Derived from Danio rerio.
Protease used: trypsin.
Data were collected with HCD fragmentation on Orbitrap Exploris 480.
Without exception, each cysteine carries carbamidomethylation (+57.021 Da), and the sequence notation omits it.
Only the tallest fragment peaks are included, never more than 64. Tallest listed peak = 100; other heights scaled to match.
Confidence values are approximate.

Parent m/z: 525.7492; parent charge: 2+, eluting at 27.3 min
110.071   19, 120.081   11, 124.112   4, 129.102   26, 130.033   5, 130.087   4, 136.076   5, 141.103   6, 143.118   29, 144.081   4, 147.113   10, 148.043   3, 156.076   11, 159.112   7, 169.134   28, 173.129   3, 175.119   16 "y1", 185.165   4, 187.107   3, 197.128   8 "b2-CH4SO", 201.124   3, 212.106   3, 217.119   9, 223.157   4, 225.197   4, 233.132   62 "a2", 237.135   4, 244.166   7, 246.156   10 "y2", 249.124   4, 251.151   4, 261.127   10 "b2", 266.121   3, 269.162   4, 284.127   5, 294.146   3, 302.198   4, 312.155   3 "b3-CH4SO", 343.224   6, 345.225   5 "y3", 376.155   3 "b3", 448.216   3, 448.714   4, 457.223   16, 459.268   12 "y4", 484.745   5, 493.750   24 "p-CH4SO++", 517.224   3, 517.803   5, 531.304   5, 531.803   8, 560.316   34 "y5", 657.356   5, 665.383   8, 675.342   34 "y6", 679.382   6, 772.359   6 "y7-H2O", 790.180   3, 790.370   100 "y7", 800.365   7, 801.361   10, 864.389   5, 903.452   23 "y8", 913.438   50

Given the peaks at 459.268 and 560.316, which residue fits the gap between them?
The two peaks differ by 101.048; this matches threonine (T), residue mass 101.048.

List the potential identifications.
1. M(ox)LDDTNVAR	confident

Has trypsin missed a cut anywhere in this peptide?
No.

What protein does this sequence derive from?
Keratin 18a, tandem duplicate 2 (krt18a.2, F1R5D5), residues 201 to 209.